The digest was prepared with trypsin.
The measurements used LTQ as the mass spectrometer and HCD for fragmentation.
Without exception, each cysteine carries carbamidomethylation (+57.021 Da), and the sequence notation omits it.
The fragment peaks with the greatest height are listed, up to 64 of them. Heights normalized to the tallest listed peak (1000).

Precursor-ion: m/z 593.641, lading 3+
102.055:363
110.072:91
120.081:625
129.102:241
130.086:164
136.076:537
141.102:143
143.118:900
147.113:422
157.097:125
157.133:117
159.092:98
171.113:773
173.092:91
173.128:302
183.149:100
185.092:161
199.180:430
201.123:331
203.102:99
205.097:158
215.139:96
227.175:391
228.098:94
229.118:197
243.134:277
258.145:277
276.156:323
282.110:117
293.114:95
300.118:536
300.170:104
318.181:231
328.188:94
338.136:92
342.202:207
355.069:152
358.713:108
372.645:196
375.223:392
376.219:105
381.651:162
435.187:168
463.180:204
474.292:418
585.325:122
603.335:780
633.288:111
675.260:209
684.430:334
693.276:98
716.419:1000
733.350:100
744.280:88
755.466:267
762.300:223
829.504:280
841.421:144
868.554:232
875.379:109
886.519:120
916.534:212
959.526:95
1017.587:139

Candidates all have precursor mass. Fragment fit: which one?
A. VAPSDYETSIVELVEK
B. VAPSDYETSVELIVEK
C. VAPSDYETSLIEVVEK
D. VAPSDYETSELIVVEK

C fits best.

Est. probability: 99%
Ions assigned:
* 147.11 = y1
* 276.16 = y2
* 375.22 = y3
* 474.29 = y4
* 603.34 = y5
* 716.42 = y6
* 358.71 = y6^2
* 829.50 = y7
* 916.53 = y8
* 1017.59 = y9
* 171.11 = b2
* 633.29 = b6
* 129.10 = y1-H2O
* 130.09 = y1-NH3
* 258.15 = y2-H2O
* 585.33 = y5-H2O
* 143.12 = a2
* 157.10 = PS-CO internal
* 173.13 = SL-CO internal
* 185.09 = PS internal
* 199.18 = LI-CO internal
* 201.12 = SL internal
* 215.14 = IE-CO internal
* 227.18 = LI internal
* 229.12 = EV internal
* 243.13 = IE internal
* 282.11 = PSD-H2O internal
* 293.11 = YE internal
* 300.12 = PSD internal
* 328.19 = EVV internal
* 342.20 = IEV internal
* 463.18 = PSDY internal
* 693.28 = PSDYET internal
* 102.06 = E immonium
* 136.08 = Y immonium